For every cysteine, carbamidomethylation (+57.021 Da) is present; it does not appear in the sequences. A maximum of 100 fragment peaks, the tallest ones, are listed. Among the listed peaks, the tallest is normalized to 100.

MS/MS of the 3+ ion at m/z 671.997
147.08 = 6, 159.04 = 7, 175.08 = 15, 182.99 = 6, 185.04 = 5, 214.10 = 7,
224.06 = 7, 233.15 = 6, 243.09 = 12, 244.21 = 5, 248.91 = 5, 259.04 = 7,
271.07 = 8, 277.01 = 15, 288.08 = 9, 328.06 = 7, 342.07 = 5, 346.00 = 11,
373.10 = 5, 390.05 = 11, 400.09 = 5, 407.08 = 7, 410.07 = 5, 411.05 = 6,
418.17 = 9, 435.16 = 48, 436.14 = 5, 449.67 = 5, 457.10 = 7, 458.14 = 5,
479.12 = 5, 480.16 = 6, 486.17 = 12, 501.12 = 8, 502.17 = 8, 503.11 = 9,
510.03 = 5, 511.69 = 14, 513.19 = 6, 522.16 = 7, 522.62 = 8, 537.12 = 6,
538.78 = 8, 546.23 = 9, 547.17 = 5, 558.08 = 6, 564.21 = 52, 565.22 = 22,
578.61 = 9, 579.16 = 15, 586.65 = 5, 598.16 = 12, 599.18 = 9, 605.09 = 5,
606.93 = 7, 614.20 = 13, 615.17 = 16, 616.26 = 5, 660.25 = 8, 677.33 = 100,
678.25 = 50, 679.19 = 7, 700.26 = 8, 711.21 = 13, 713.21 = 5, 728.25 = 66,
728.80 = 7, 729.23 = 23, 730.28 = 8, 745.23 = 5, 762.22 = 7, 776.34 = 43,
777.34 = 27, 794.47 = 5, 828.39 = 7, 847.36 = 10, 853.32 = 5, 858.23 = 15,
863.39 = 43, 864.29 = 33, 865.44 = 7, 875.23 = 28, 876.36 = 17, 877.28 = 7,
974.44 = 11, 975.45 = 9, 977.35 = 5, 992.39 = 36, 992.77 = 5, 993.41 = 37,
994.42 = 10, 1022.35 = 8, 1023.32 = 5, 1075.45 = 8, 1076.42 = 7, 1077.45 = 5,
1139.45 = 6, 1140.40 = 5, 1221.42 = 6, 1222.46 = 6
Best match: IPSGMQNFM(ox)ESVLEFIR
Conf.: 99%
Monoisotopic mass: 2012.9700 Da | Protein match: ATP synthase subunit a (atpB, Q112Z1) | Position in protein: 60-76 | Organism: Trichodesmium erythraeum | Precursor neutral mass: 2012.969 Da | Order not fixed by the main ion series: I1-M5
Fragment ions: y1 175.08, y2 288.08, y3 435.16, y4 564.21, y5 677.33, y6 776.34, y7 863.39, y8 992.39, y9 1139.45, b5 486.17, b6 614.20, b7 728.25, b8 875.23, b9 1022.35, b9^2+ 511.69, y2-NH3 271.07, y3-NH3 418.17, y4-H2O 546.23, y8-H2O 974.44, b7-NH3 711.21, b11-NH3 1221.42, a2 182.99, y5-NH3 or b12-H2O^2+ 660.25, y3 iso1 436.14, y4 iso1 565.22, y5 iso1 678.25, y6 iso1 777.34, b8 iso1 876.36, b9 iso1 1023.32, y9 iso1 1140.40

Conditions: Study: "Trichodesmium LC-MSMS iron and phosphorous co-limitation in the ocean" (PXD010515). The specimen is from Trichodesmium erythraeum IMS101. Experimental condition: strain: IMS101. Protein cleavage by trypsin. Recorded on Orbitrap Fusion. Fragment masses are of low resolution, good to about 0.5 m/z.